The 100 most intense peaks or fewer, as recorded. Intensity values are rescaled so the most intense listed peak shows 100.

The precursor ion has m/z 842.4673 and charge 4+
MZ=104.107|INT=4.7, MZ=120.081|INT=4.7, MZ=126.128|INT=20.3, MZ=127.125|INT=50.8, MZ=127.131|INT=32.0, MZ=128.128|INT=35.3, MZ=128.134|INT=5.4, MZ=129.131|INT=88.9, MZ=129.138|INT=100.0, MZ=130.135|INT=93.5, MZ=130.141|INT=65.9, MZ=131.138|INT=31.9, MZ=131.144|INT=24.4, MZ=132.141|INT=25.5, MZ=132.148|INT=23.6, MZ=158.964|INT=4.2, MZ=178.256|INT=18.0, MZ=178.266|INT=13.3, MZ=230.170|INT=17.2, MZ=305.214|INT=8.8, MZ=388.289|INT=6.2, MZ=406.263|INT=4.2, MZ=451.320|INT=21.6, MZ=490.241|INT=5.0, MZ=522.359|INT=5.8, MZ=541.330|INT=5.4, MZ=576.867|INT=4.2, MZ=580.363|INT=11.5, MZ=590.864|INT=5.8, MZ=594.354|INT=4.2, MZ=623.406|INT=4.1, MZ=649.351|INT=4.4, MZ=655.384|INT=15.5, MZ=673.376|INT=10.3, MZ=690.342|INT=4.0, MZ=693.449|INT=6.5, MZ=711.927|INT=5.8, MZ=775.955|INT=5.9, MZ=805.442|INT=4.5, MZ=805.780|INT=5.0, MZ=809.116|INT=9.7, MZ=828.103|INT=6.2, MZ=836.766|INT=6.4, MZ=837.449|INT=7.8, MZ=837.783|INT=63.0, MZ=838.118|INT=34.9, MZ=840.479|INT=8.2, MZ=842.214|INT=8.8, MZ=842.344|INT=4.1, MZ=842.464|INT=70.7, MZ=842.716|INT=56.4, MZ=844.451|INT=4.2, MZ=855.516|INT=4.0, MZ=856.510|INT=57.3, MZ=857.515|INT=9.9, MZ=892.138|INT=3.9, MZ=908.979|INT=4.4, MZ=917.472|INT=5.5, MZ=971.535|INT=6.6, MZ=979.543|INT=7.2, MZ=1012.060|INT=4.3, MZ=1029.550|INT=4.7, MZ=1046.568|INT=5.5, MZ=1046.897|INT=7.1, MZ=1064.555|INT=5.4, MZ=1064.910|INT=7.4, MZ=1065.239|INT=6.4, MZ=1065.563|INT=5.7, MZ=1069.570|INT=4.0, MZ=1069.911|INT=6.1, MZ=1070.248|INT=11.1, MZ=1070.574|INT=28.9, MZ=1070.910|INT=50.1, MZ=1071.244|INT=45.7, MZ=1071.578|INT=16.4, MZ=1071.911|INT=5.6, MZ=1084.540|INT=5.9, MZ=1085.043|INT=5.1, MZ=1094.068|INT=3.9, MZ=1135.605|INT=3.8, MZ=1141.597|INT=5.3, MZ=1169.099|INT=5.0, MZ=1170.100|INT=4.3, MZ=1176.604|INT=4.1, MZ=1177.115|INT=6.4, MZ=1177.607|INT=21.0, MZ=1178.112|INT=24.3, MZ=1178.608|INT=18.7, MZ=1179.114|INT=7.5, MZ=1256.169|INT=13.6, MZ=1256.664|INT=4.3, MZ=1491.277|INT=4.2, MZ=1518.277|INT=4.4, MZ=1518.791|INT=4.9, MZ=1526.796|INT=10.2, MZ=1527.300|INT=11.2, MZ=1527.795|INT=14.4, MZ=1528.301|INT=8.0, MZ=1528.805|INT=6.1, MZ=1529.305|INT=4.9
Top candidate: (+304.21)-TNEK(+304.21)VELQELNDRFAN(+0.98)YIEK(+304.21)
Probability: 99%
Lower-ranked matches: nothing close
Modified residues: a TMTpro tag on the N-terminus, a TMTpro tag on K4, deamidation on N16 and a TMTpro tag on K20
Molecular formula: C131[13C]21H243N31[15N]6O47
Calculated monoisotopic mass: 3365.8289 Da
Error: +3.3 ppm
Matched intensity: 66%
Backbone bonds with an ion: 14 of 19
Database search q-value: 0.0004
Source protein: Desmin (Des, P31001)
Location: 105-124
Taxon: Mus musculus
Residues whose order the peaks leave open: N2-E3, L10-D12, R13-A15
Peak labels:
ion	m/z
imm F	120.08
reporter ion	126.13
reporter ion	127.13
reporter ion	127.13
reporter ion	128.13
reporter ion	128.13
reporter ion	129.13
reporter ion	129.14
reporter ion	130.14
reporter ion	130.14
reporter ion	131.14
reporter ion	131.14
reporter ion	132.14
reporter ion	132.15
cleaved tag	305.21
b1	406.26
y1	451.32
int. DRFA	490.24
b4++	541.33
y2	580.36
b5++	590.86
b3	649.35
b6++	655.38
y8++	673.38
y3	693.45
b7++	711.93
b8++	775.96
b16+++	837.78
b16+++ M+1	838.12
b9++	840.48
p++++	842.46
p++++ M+1	842.72
y11++	844.45
y4	856.51
y4 M+1	857.52
b17+++	892.14
y12++	908.98
y5	971.54
y14++	1029.55
y15++	1094.07
b16++	1256.17
b16++ M+1	1256.66

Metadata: The sample under study is from Mus musculus. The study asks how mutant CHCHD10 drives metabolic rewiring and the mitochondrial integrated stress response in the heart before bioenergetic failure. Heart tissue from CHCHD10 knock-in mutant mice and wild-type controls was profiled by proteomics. The sample: material: heart. The proteins had been digested by trypsin. Spectra from Orbitrap Fusion Lumos, fragmentation method HCD.